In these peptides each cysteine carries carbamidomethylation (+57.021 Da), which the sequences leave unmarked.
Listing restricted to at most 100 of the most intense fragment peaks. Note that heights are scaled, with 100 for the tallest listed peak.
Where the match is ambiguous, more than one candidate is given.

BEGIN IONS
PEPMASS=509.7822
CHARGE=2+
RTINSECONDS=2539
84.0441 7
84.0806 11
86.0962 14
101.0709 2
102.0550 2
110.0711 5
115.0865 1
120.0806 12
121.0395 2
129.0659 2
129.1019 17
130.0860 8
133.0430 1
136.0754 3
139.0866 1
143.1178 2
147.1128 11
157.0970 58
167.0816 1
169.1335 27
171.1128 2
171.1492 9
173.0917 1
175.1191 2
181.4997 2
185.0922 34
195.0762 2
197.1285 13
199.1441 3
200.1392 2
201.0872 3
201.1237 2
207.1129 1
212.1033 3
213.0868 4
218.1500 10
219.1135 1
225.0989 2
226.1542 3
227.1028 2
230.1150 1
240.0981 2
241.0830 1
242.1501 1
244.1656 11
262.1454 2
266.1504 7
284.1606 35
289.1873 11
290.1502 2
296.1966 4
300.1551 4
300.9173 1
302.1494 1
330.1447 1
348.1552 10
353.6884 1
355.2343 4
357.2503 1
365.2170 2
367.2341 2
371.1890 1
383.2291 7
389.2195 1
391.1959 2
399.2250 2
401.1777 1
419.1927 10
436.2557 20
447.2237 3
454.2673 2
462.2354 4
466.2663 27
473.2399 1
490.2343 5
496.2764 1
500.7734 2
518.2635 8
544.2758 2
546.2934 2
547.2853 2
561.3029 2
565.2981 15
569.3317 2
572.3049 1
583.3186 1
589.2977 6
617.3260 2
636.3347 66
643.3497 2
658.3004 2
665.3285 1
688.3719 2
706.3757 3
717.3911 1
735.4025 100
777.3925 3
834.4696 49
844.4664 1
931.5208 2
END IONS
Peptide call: SPVVAEFAAK
ID confidence: 99%
Elemental formula: C47H75N11O14
Monoisotopic mass: 1017.5495 Da
Error: +0.3 ppm
Backbone bonds with an ion: 9 of 9
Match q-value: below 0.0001
Source protein: Uncharacterized protein (KIW84_033081, A0A9D4XV02)
Organism: Pisum sativum
Neutral mass: 1017.550 Da
Order taken from the database: none
Marked peaks: 735.4025 is y7+; 636.3347 is y6+; 157.0970 is a2+; 834.4696 is y8+; 284.1606 is b3+; 185.0922 is b2+; 466.2663 is y9++; 169.1335 is int PV-CO; 436.2557 is y4+; 129.1019 is y1-H2O+; 565.2981 is y5+; 197.1285 is int PV; 120.0806 is imm(F); 147.1128 is y1+; 84.0806 is imm(K-NH3); 289.1873 is y3+; 348.1552 is int AEF; 218.1500 is y2+; 419.1927 is int AEFA; 171.1492 is int VV-CO; 130.0860 is y1-NH3+; 383.2291 is b4+; 84.0441 is imm(E-H2O); 266.1504 is b3-H2O+; 355.2343 is a4+; 300.1551 is int VAE; 296.1966 is int PVV; 199.1441 is int VV; 447.2237 is int VAEF; 201.0872 is int AE; 500.7734 is p-H2O++; 171.1128 is int VA; 931.5208 is y9+; 143.1178 is int VA-CO; 547.2853 is y5-H2O+; 454.2673 is b5+; 367.2341 is int PVVA; 200.1392 is y2-H2O+; 201.1237 is y2-NH3+; 643.3497 is int PVVAEF; 399.2250 is int VVAE; 102.0550 is imm(E); 365.2170 is b4-H2O+; 290.1502 is int FAA; 330.1447 is int AEF-H2O; 167.0816 is b2-H2O+; 496.2764 is int PVVAE; 717.3911 is y7-H2O+; 219.1135 is int FA; 173.0917 is int AE-CO

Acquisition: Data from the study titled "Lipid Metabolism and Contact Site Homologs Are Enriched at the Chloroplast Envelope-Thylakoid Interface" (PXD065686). Sample: Lathyrus oleraceus. The sample: material: chloroplast membrane fraction; extract: sucrose gradient membrane fraction, in-gel tryptic digest. Enzyme used for proteolysis: trypsin. Spectrometer: Orbitrap Eclipse.